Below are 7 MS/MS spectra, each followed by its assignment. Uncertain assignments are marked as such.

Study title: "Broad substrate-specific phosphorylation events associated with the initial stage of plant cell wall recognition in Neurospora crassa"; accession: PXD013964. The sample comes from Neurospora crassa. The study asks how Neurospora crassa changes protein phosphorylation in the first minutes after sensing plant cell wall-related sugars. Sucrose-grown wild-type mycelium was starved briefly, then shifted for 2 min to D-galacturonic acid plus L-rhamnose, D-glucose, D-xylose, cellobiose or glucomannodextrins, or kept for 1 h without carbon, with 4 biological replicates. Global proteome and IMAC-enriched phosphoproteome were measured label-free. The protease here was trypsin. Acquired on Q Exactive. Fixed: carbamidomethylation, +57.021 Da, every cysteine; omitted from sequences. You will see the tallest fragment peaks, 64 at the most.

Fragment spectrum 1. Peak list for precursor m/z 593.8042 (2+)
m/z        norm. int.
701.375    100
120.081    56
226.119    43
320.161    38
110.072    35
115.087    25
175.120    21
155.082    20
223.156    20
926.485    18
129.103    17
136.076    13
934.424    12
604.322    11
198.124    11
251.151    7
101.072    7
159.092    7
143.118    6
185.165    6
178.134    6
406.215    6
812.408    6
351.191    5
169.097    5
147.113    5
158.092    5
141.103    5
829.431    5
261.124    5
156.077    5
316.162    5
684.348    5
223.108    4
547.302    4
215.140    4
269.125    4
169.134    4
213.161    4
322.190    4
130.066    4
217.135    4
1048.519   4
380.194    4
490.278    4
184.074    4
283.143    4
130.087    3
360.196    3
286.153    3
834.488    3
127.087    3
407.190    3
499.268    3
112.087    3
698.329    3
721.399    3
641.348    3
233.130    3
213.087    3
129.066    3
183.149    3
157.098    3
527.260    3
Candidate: (+42.01)-AFPQPGGPAFR (confident, 99%)
Annotation: y1 at 175.120; y2 at 322.190; y4 at 490.278; y5 at 547.302; y6 at 604.322; y7 at 701.375; y7++ at 351.191; y8 at 829.431; y9 at 926.485; b2 at 261.124; y1-NH3 at 158.092; y7-NH3 at 684.348; y8-NH3 at 812.408; a2 at 233.130; int GPA at 226.119; int QPG at 283.143; int PQPG at 380.194; int PGGPAF at 527.260; Q immonium at 101.072; R-NH3 immonium at 112.087; F immonium at 120.081

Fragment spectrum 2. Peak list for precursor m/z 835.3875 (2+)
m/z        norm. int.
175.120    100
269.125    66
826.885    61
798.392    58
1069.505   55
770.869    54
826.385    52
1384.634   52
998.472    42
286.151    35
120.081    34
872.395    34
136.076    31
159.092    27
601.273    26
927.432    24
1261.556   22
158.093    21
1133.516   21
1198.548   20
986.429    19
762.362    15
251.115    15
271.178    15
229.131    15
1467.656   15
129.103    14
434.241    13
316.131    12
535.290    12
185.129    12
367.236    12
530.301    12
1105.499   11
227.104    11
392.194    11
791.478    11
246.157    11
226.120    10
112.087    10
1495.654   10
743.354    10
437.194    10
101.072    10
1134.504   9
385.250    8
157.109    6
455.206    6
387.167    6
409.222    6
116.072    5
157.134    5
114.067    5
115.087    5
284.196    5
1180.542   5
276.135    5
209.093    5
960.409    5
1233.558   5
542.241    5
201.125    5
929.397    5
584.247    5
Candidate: ERWEAAEGGFQYAR (confident, 99%)
Annotation: y1 at 175.120; y2 at 246.157; y3 at 409.222; y7 at 798.392; y8 at 927.432; y9 at 998.472; y10 at 1069.505; y11 at 1198.548; y12 at 1384.634; y13++ at 770.869; b2 at 286.151; b4 at 601.273; b6 at 743.354; b7 at 872.395; b8 at 929.397; b9 at 986.429; b10 at 1133.516; b11 at 1261.556; b13 at 1495.654; y1-H2O at 157.109; y1-NH3 at 158.093; y2-NH3 at 229.131; y3-NH3 at 392.194; y11-H2O at 1180.542; y13-NH3++ at 762.362; b2-NH3 at 269.125; b3-NH3 at 455.206; b4-NH3 at 584.247; a11 at 1233.558; precursor-H2O++ at 826.385; precursor-NH3++ at 826.885; int FQ at 276.135; int WE at 316.131; int WEA at 387.167; Q immonium at 101.072; R-NH3 immonium at 112.087; F immonium at 120.081; Y immonium at 136.076; W immonium at 159.092

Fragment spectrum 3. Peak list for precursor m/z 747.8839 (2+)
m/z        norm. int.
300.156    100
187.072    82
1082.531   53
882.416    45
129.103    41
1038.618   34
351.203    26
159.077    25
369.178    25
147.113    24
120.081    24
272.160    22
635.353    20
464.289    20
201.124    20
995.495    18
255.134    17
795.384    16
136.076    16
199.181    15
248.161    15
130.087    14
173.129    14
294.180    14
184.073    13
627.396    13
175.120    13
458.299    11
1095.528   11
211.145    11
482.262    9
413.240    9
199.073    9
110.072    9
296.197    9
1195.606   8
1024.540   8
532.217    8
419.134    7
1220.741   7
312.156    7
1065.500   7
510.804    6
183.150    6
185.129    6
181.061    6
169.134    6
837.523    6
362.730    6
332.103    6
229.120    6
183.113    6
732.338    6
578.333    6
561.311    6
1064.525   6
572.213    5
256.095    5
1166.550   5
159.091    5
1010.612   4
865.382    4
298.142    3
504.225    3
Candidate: DALISLSCGNLGFK (confident, 99%)
Annotation: y1 at 147.113; y2 at 294.180; y3 at 351.203; y4 at 464.289; y5 at 578.333; y6 at 635.353; y7 at 795.384; y8 at 882.416; y9 at 995.495; y10 at 1082.531; y11 at 1195.606; b2 at 187.072; b3 at 300.156; b4 at 413.240; y1-H2O at 129.103; y1-NH3 at 130.087; y8-NH3 at 865.382; y10-H2O at 1064.525; y10-NH3 at 1065.500; b5-H2O at 482.262; a2 at 159.077; a3 at 272.160; int IS-CO at 173.129; int IS-H2O at 183.113; int AL at 185.129; int IS at 201.124; int CGN at 332.103; int SCGN at 419.134; F immonium at 120.081

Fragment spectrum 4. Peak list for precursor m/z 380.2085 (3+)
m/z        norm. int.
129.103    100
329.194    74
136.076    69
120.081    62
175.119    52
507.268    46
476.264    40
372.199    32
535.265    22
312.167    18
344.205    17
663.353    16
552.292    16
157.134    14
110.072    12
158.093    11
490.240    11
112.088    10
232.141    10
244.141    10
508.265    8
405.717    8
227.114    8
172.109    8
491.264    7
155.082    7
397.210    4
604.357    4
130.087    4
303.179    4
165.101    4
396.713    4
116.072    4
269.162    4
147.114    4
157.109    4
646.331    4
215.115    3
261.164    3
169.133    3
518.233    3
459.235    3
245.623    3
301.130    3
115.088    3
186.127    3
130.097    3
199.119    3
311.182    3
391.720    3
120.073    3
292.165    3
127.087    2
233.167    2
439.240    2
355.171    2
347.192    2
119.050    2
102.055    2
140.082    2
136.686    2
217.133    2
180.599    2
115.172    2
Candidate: RSQYKFPGR (confident, 99%)
Annotation: y1 at 175.119; y2 at 232.141; y3 at 329.194; y3++ at 165.101; y4 at 476.264; y5 at 604.357; b2 at 244.141; b3 at 372.199; b4 at 535.265; b5 at 663.353; b6++ at 405.717; y1-H2O at 157.109; y1-NH3 at 158.093; y2-NH3 at 215.115; y3-H2O at 311.182; y3-NH3 at 312.167; y4-NH3 at 459.235; b2-NH3 at 227.114; b3-NH3 at 355.171; b4-NH3 at 518.233; b5-NH3 at 646.331; b6-H2O++ at 396.713; b6-NH3++ at 397.210; a3 at 344.205; a4 at 507.268; int PG-CO at 127.087; int PG at 155.082; int YK at 292.165; R-NH3 immonium at 112.088; F immonium at 120.081; Y immonium at 136.076

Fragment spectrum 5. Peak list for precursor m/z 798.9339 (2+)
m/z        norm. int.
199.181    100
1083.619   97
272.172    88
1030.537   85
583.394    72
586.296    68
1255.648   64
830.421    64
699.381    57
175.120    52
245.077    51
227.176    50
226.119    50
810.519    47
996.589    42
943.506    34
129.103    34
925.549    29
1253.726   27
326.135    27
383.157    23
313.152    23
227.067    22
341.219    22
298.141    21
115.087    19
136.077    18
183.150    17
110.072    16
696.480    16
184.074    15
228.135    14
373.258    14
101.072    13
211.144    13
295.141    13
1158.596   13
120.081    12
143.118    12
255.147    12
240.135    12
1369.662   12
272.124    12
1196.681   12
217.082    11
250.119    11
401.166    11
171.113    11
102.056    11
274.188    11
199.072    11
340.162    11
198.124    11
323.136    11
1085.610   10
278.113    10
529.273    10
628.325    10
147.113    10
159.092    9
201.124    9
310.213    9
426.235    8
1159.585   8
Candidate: EDVGLSADNLPIVVR (confident, 99%)
Annotation: y1 at 175.120; y2 at 274.188; y3 at 373.258; y5 at 583.394; y6 at 696.480; y7 at 810.519; y8 at 925.549; y9 at 996.589; y10 at 1083.619; y12 at 1253.726; b2 at 245.077; b4 at 401.166; b2-H2O at 227.067; b3-H2O at 326.135; b4-H2O at 383.157; a1 at 102.056; a2 at 217.082; int DVG at 272.124; int PIV at 310.213

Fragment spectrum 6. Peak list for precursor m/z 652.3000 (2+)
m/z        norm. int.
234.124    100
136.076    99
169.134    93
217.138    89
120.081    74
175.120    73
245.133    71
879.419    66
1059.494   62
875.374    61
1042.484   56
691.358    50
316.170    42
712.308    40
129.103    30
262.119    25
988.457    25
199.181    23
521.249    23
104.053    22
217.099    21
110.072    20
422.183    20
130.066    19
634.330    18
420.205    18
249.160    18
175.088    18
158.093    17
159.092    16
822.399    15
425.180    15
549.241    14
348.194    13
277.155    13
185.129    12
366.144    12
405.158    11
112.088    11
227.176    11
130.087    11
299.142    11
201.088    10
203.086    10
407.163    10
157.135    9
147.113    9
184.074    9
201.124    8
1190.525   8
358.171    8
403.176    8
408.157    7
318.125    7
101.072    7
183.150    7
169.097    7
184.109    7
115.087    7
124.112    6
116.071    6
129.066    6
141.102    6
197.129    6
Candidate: NFYGMGIVSCR (confident, 99%)
Annotation: y1 at 175.120; y3 at 422.183; y4 at 521.249; y5 at 634.330; y6 at 691.358; y7 at 822.399; y8 at 879.419; y9 at 1042.484; b2 at 262.119; b3 at 425.180; y1-NH3 at 158.093; y2-NH3 at 318.125; y3-NH3 at 405.158; b3-NH3 at 408.157; a2 at 234.124; M immonium at 104.053; R-NH3 immonium at 112.088; F immonium at 120.081; Y immonium at 136.076

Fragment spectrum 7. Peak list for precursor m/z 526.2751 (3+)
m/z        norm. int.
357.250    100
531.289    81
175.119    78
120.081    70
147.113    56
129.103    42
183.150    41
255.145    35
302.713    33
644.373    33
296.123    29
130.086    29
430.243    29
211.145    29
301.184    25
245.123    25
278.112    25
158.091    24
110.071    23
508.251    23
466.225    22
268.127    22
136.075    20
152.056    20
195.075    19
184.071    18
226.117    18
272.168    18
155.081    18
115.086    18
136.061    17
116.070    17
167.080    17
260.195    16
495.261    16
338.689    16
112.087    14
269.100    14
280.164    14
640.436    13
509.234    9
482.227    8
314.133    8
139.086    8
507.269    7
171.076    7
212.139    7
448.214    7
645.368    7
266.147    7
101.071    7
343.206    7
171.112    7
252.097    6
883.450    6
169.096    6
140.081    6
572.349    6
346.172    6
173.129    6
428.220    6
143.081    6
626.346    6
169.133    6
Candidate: QSLLNS(+79.97)PLITSAPR (tentative, 55%); alternatively QS(+79.97)LLNSPLITSAPR (doubtful, 35%)
Annotation (top candidate): y1 at 175.119; y2 at 272.168; y3 at 343.206; y4 at 430.243; y5 at 531.289; y5++ at 266.147; y6 at 644.373; y1-NH3 at 158.091; y2-NH3 at 255.145; a1 at 101.071; a3 at 301.184; R-NH3 immonium at 112.087